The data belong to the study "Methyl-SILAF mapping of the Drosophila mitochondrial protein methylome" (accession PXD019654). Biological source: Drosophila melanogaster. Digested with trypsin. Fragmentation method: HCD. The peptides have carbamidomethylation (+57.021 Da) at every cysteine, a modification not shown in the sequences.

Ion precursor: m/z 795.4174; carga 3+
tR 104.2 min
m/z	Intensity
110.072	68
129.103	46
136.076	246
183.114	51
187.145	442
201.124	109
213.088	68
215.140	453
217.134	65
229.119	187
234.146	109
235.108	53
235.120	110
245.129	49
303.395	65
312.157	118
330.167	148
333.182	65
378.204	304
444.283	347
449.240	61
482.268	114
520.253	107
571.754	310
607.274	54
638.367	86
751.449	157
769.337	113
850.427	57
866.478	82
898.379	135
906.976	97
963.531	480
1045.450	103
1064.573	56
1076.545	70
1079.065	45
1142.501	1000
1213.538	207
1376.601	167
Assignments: 234.146 y2 +SK, 444.283 y4 +PI, 638.367 y6 +GH, 751.449 y7 +L, 866.478 y8 +D, 963.531 y9 +P, 482.268 y9++, 1064.573 y10 +T, 906.976 y17++, 229.119 b2 +LD, 330.167 b3 +T, 1076.545 b10, 129.103 y1-H2O, 312.157 b3-H2O, 201.124 a2, 520.253 PDLGH internal, 110.072 H immonium
Top hit: LDTLEPHVNGPFTPDLGHPISK (confidence 0.99)
Calculated monoisotopic mass: 2383.2172 Da | Cleavages seen: 11 of 21 | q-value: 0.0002 | Residues whose order the peaks leave open: L1-D2, L4-E5, P6-G10, P11-F12, G17-H18, P19-I20, S21-K22